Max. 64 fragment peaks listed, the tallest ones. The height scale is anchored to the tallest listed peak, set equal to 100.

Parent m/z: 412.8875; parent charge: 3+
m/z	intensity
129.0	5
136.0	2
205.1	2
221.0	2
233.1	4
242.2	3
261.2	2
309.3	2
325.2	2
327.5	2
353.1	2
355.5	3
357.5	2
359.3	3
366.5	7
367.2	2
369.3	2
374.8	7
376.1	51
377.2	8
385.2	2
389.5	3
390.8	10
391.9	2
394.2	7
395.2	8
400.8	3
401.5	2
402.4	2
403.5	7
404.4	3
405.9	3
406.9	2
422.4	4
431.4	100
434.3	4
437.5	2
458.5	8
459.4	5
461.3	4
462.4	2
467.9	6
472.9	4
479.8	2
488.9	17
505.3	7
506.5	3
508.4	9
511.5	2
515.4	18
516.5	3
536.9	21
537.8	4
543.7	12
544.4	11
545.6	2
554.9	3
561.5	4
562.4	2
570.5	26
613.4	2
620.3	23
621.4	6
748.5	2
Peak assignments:
- 434.3: y_4+
- 505.3: y_5+ +A
- 620.3: y_6+ +D
- 748.5: y_7+ +K
- 431.4: y_8++ +I
- 488.9: y_9++ +D
- 570.5: y_10++ +Y
- 261.2: b_2+ +PY
- 376.1: b_3+ +D
- 536.9: b_10-H2O++
- 233.1: a_2+
- 136.0: immonium Y
- 377.2: b_3+ isotope
- 621.4: y_6+ isotope
ID: PYDIKDASLSK
Assignment confidence: near certain
Mods: none
Molecular formula: C55H89N13O19
Theoretical neutral mass: 1235.6398 Da
Precursor error: +0.7 ppm
Measured neutral mass: 1235.641 Da

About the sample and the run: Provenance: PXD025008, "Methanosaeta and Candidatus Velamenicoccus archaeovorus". Proteolytic enzyme: trypsin. Acquired on LTQ Orbitrap Velos with CID. MS2 resolution: low (0.5 m/z tolerance).